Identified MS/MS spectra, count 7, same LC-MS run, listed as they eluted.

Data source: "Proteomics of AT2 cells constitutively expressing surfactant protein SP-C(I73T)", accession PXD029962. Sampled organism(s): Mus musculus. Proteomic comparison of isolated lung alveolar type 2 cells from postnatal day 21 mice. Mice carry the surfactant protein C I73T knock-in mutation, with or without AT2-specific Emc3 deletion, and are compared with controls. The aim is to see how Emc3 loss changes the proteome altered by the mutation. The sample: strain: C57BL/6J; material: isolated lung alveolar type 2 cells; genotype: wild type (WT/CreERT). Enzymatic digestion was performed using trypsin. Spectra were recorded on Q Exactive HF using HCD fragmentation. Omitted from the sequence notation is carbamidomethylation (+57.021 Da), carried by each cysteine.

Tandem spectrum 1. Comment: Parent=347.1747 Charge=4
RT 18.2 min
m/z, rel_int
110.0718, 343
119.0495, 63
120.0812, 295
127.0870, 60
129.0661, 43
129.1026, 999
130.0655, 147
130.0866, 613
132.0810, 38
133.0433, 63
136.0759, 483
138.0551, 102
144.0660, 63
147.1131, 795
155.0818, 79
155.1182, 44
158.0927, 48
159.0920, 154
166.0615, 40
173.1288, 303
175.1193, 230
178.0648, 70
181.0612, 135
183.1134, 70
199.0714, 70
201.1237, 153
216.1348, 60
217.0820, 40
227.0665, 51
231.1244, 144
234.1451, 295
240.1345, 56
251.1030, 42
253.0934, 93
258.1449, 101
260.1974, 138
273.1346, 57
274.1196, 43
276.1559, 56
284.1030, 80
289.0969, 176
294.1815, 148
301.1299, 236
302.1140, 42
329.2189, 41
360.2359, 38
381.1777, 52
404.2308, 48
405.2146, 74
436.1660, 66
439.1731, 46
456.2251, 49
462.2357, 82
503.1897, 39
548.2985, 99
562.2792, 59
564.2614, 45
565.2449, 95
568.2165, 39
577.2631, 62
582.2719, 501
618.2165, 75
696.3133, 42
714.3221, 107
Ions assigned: y1 = 147.1131, y2 = 276.1559, y3 = 462.2357, y4 = 577.2631, y5 = 714.3221, b7²⁺ = 405.2146, y1-H2O = 129.1026, y1-NH3 = 130.0866, y2-H2O = 258.1449, y5-H2O = 696.3133, a2 = 201.1237, int TVK = 329.2189, int HDW = 439.1731, int HDWE = 568.2165, imm H = 110.0718, imm W = 159.0920
Call: VEDTVKHDWEK
Confidence: 0.99
Mass error: +5.3 ppm; Backbone bonds with an ion: 5 of 10

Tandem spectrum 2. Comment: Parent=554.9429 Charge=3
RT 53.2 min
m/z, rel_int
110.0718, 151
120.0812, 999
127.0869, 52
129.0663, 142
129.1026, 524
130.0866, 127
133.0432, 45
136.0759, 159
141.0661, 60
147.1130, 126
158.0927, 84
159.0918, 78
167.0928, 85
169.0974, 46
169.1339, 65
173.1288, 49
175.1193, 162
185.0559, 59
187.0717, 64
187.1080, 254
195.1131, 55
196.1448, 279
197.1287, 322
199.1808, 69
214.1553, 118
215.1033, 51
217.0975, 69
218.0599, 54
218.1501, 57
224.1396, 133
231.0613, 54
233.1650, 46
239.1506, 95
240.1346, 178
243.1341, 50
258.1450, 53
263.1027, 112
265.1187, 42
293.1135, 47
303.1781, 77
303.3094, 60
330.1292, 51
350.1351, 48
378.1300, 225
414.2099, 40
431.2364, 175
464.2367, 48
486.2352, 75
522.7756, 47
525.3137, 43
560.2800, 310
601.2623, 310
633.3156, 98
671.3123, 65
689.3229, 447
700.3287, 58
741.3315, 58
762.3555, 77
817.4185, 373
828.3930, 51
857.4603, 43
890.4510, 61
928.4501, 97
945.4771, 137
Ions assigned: y1 = 175.1193, y2 = 303.1781, y3 = 431.2364, y4 = 560.2800, y5 = 689.3229, y6 = 817.4185, y7 = 945.4771, y8²⁺ = 522.7756, y1-NH3 = 158.0927, y3-NH3 = 414.2099, y5-H2O = 671.3123, y7-NH3 = 928.4501, y7-H2O²⁺ = 464.2367, b2-H2O = 224.1396, b4-H2O = 486.2352, b5-H2O = 601.2623, b6-H2O = 700.3287, b7-H2O = 828.3930, a2 = 214.1553, int DV-CO = 187.1080, int DV = 215.1033, int DD = 231.0613, int KE-H2O = 240.1346, int KE = 258.1450, int FD = 263.1027, int DDV = 330.1292, int FDD = 378.1300, imm F = 120.0812
Call: QLFDDVQKEEQQR
Confidence: 0.99
Mass error: +3.6 ppm; Backbone bonds with an ion: 8 of 12

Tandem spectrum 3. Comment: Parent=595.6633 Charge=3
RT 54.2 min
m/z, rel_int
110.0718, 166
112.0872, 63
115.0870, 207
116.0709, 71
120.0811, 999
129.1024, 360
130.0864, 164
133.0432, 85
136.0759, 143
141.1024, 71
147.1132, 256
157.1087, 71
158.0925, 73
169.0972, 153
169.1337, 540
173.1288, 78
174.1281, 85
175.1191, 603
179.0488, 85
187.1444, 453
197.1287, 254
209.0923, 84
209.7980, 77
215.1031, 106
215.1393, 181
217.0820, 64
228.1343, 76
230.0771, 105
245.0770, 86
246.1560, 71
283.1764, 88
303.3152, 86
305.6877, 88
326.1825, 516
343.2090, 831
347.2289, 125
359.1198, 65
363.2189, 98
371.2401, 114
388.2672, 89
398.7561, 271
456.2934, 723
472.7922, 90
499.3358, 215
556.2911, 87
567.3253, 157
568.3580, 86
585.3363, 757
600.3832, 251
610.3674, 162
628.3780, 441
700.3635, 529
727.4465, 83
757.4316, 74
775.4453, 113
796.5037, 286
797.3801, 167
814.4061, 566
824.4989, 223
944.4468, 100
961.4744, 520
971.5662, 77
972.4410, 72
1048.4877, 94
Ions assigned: y1 = 175.1191, y2 = 246.1560, y3 = 343.2090, y4 = 456.2934, y5 = 585.3363, y6 = 700.3635, y7 = 814.4061, y8 = 961.4744, b2 = 215.1393, b3 = 371.2401, b4 = 499.3358, b5 = 628.3780, b6²⁺ = 363.2189, b7 = 824.4989, b8 = 971.5662, y1-H2O = 157.1087, y1-NH3 = 158.0925, y3-NH3 = 326.1825, y5-H2O = 567.3253, y7-NH3 = 797.3801, y8-NH3 = 944.4468, b2-H2O = 197.1287, b5-H2O = 610.3674, b5-H2O²⁺ = 305.6877, a2 = 187.1444, a5 = 600.3832, a7 = 796.5037, int PA-CO = 141.1024, int PA = 169.0972, int DE-CO = 217.0820, int ND = 230.0771, int DE = 245.0770, int NDE = 359.1198, imm R-NH3 = 112.0872, imm F = 120.0811
Call: TLRKEPVFNDELPAR
Confidence: 0.99
Mass error: +5.6 ppm; Backbone bonds with an ion: 13 of 14

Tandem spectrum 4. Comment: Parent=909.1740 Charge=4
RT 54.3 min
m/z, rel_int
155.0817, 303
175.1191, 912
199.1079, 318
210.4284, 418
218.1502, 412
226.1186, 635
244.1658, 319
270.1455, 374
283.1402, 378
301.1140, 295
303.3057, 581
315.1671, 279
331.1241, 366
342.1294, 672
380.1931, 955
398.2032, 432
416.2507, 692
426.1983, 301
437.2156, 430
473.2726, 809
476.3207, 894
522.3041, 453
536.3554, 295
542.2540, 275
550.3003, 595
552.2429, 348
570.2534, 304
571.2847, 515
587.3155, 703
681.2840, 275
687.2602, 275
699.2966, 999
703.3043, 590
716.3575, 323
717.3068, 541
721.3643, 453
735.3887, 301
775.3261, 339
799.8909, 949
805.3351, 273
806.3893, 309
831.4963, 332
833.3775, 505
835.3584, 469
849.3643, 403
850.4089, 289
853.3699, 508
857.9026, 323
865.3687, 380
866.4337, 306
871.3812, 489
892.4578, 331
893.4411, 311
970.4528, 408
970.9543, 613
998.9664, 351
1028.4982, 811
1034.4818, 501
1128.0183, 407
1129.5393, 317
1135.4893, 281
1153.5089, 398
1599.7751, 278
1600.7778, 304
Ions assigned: y2 = 218.1502, y4 = 416.2507, y5 = 473.2726, y6 = 587.3155, y7 = 716.3575, y10 = 1028.4982, y11 = 1129.5393, y15²⁺ = 799.8909, y18²⁺ = 970.4528, y19²⁺ = 998.9664, y20²⁺ = 1034.4818, b4 = 315.1671, b8 = 717.3068, b10 = 871.3812, b13 = 1153.5089, b5-H2O = 398.2032, b7-H2O = 570.2534, b8-H2O = 699.2966, b10-H2O = 853.3699, int AGP = 226.1186, int PTA = 270.1455, int GPQ = 283.1402, int NGE = 301.1140, int GTGD = 331.1241, int DEP = 342.1294, int PGPQ = 380.1931, int PGPQG = 437.2156, int PGPQGL = 550.3003, int PSRET = 571.2847, y18²⁺ 13C = 970.9543
Call: SGIGTGDEPGPQGLNGEAGPEDPSRETPSQENGPTAK
Confidence: 0.90
Mass error: +5.7 ppm; Backbone bonds with an ion: 15 of 36

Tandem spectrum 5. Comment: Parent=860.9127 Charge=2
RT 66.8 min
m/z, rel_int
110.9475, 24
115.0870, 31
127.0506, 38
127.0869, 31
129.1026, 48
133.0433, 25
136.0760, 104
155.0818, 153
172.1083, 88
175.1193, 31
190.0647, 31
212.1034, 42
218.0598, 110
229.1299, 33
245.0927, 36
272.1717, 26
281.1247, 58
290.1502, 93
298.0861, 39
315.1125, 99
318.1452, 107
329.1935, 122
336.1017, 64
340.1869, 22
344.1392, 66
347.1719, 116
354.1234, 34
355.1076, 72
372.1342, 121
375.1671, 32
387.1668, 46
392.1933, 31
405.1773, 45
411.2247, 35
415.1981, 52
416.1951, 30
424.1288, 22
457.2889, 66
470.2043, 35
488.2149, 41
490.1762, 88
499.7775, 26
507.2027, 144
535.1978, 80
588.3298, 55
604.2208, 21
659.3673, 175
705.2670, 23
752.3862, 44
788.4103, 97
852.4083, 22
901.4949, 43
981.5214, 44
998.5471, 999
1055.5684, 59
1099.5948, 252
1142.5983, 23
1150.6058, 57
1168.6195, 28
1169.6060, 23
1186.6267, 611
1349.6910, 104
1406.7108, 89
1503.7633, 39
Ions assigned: y1 = 175.1193, y2 = 272.1717, y3 = 329.1935, y4 = 457.2889, y5 = 588.3298, y6 = 659.3673, y7 = 788.4103, y8 = 901.4949, y9 = 998.5471, y9²⁺ = 499.7775, y10 = 1099.5948, y11 = 1186.6267, y12 = 1349.6910, y13 = 1406.7108, y14 = 1503.7633, y14²⁺ = 752.3862, b2 = 218.0598, b3 = 315.1125, b4 = 372.1342, b5 = 535.1978, y9-NH3 = 981.5214, y11-H2O = 1168.6195, y11-NH3 = 1169.6060, b4-H2O = 354.1234, b6-H2O = 604.2208, b7-H2O = 705.2670, a1 = 133.0433, a2 = 190.0647, a4 = 344.1392, a5 = 507.2027, int GP-CO = 127.0869, int GP = 155.0818, int GPG = 212.1034, int PGY = 318.1452, int PLE = 340.1869, int GPGY = 375.1671, int PGYS = 405.1773, int PLEA = 411.2247, imm Y = 136.0760
Call: CGPGYSTPLEAMKGPR
Confidence: 0.99
Mass error: +2.1 ppm; Backbone bonds with an ion: 14 of 15

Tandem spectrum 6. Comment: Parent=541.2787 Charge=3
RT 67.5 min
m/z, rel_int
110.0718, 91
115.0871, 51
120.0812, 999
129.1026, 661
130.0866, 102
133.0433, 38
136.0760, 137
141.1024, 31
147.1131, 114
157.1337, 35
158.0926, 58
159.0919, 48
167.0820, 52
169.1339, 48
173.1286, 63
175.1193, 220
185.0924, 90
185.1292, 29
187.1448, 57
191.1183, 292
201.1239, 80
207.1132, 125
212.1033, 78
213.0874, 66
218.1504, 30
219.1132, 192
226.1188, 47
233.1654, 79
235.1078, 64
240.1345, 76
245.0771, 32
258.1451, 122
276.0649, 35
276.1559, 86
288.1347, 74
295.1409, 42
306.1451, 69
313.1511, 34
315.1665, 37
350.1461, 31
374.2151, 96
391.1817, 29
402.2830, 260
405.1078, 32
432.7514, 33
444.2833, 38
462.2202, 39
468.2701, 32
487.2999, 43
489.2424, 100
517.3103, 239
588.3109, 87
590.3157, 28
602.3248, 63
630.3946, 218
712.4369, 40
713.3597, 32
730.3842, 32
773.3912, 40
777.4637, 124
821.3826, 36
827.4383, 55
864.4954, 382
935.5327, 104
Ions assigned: y1 = 175.1193, y3 = 374.2151, y4 = 489.2424, y5 = 588.3109, y7 = 773.3912, b2 = 258.1451, y1-NH3 = 158.0926, b2-H2O = 240.1345, b3-H2O²⁺ = 185.0924, imm Y = 136.0760
Call: EKEYSVLNAVDQAR
Confidence: 0.90
Mass error: +2.2 ppm; Backbone bonds with an ion: 6 of 13

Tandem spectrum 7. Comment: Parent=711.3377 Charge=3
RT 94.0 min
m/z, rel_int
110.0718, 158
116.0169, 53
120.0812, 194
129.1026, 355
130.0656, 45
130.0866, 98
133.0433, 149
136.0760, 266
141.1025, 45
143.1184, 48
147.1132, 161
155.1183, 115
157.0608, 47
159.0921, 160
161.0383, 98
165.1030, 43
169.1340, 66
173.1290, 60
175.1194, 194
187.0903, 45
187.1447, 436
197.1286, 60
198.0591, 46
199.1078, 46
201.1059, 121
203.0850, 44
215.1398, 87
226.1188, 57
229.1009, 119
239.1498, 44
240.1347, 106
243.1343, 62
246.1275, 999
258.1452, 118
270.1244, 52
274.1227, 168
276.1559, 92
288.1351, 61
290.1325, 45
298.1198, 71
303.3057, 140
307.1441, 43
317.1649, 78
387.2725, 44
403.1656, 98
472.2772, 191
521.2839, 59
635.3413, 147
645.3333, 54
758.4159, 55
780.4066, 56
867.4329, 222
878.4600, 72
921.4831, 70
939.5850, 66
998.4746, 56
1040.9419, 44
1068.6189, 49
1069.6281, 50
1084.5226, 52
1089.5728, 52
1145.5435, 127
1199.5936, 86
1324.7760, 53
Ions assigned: y1 = 147.1132, y2 = 276.1559, y4 = 472.2772, y5 = 635.3413, y7 = 878.4600, y10 = 1199.5936, b2 = 274.1227, b3 = 403.1656, y1-H2O = 129.1026, y1-NH3 = 130.0866, y2-H2O = 258.1452, a1 = 133.0433, a2 = 246.1275, imm Y = 136.0760, imm W = 159.0921
Call: CIEWMGGVGYTKDYPVEK
Confidence: 0.90
Mass error: +7.4 ppm; Backbone bonds with an ion: 8 of 17